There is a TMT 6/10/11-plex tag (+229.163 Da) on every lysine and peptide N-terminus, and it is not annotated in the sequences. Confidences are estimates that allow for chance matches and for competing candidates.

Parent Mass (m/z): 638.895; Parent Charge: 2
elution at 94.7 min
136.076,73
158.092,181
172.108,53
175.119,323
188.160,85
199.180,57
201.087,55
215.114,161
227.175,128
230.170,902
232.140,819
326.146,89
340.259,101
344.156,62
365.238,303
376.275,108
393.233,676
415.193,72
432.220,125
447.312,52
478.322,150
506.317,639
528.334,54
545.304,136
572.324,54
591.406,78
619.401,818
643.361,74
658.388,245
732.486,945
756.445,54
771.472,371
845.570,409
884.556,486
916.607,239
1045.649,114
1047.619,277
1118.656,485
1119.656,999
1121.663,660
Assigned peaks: immonium Y = 136.076; y1-NH3 = 158.092; y1 = 175.119; int. II-CO = 199.180; int. AE = 201.087; y2-NH3 = 215.114; int. II = 227.175; whole tag = 230.170; y2 = 232.140; int. IIL = 340.259; y3-NH3 = 344.156; a1 = 365.238; b1 = 393.233; y4-NH3 = 415.193; y4 = 432.220; a2 = 478.322; b2 = 506.317; y5 = 545.304; a3 = 591.406; b3 = 619.401; y6 = 658.388; b4 = 732.486; y7 = 771.472; b5 = 845.570; y8 = 884.556; b6 = 916.607; b7 = 1045.649
Best candidate: YIILLAEGR
Confidence in the match: 99%
Other candidates: none
Modifications: only the fixed ones
Formula: C57[13C]4H102N13[15N]O15
Monoisotopic mass: 1275.7754 Da
Share of listed intensity explained: 74%
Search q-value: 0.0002
Organism: Drosophila melanogaster

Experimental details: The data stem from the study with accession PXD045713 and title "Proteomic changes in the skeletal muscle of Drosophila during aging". Organism(s): Drosophila melanogaster. Sample details: run type: fraction series; strain: w1118; material: thorax (skeletal muscle), male; mixed conditions: age 1 week and 8 weeks; fraction: 14. Protease for the digest: trypsin. Acquired on Orbitrap Fusion with HCD.